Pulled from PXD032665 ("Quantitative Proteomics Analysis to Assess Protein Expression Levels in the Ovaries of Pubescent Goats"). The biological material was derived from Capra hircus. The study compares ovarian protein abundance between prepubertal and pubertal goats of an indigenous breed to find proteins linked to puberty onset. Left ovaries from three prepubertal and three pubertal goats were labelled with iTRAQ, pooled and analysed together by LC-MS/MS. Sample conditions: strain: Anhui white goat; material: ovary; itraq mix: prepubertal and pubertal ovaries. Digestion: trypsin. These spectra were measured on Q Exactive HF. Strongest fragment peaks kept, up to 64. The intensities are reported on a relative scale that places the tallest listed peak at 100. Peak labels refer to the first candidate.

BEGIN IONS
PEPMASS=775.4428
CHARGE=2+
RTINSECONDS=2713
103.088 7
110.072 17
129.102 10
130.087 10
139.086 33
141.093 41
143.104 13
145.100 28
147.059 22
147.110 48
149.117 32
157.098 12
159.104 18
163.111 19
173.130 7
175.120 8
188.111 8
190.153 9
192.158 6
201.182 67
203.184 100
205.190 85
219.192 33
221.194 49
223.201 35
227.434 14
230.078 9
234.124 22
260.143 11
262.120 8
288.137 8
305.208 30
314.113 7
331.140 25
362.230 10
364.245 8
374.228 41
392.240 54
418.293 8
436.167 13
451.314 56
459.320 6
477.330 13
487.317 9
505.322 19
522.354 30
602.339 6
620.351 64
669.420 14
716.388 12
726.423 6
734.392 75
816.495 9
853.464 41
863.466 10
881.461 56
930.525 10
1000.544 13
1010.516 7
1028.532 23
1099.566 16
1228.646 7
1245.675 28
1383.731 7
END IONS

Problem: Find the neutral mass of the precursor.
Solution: 1548.871 Da, from (m/z − 1.00728) × 2.

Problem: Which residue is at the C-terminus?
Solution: Lysine, written K.

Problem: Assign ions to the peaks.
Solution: 305.208 -> cleaved tag, 364.245 -> a(1), 392.240 -> b(1), 451.314 -> y(1), 477.330 -> a(2), 487.317 -> b(2)-H2O, 505.322 -> b(2), 522.354 -> y(2), 602.339 -> b(3)-H2O, 620.351 -> b(3), 669.420 -> y(3), 716.388 -> b(4)-H2O, 734.392 -> b(4), 816.495 -> y(4), 853.464 -> a(5), 863.466 -> b(5)-H2O, 881.461 -> b(5), 930.525 -> y(5), 1010.516 -> b(6)-H2O, 1028.532 -> b(6), 1099.566 -> b(7)

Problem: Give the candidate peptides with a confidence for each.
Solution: [+304.2054]-SLDNFFAK[+304.2054]
Estimated probability: 99%

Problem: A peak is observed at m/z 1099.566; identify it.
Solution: Peak m/z 1099.566 -> b(7): the first 7 residues (SLDNFFA), charge 1+.

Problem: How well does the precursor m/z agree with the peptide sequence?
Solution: Error -3.3 ppm vs. calculated m/z 775.4454.

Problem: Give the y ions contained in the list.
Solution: y1, y2, y3, y4 and y5.